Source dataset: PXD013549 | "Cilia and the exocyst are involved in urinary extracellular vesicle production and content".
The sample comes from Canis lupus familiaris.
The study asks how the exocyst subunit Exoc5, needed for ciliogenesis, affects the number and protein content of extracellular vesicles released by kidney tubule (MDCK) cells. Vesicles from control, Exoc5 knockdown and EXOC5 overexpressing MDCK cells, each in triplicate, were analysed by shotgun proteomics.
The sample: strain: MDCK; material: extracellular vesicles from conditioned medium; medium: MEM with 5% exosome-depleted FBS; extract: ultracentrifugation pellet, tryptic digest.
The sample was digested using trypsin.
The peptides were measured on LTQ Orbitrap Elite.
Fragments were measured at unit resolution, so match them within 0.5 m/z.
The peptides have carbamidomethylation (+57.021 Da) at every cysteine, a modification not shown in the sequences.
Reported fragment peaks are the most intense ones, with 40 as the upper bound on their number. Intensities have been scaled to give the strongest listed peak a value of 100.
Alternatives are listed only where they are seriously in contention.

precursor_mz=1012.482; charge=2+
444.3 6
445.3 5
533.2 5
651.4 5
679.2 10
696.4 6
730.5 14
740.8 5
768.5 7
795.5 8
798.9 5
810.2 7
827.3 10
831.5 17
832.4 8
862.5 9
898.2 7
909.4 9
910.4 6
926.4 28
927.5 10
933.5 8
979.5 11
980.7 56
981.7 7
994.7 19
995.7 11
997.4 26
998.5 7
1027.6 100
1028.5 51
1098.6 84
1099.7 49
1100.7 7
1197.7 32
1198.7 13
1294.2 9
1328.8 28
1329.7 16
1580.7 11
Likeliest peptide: PSSM[Oxidation]NYMVAPVTGNDVGIR
Reliability: about even
Other contenders: P[Oxidation]SSMNYMVAPVTGNDVGIR, less likely
Too few site-determining ions to place the modification firmly.
Precursor neutral mass: 2022.949 Da
Peak annotations (top candidate):
y10+: 1027.6
y11+: 1098.6
y10+ M+1: 1028.5
y11+ M+1: 1099.7
y12+: 1197.7
b8+: 926.4
y13+: 1328.8
b9+: 997.4
y8+: 831.5
y13+ M+1: 1329.7
y7+: 730.5
y12+ M+1: 1198.7
b9-H2O+: 979.5
b15+: 1580.7
b6-NH3+: 679.2
b7+: 827.3
b8+ M+1: 927.5
b8-NH3+: 909.4
y8+ M+1: 832.4
b7-NH3+: 810.2
b9+ M+1: 998.5
b6+: 696.4
y4+: 444.3
b8-NH3+ M+1: 910.4
b5+: 533.2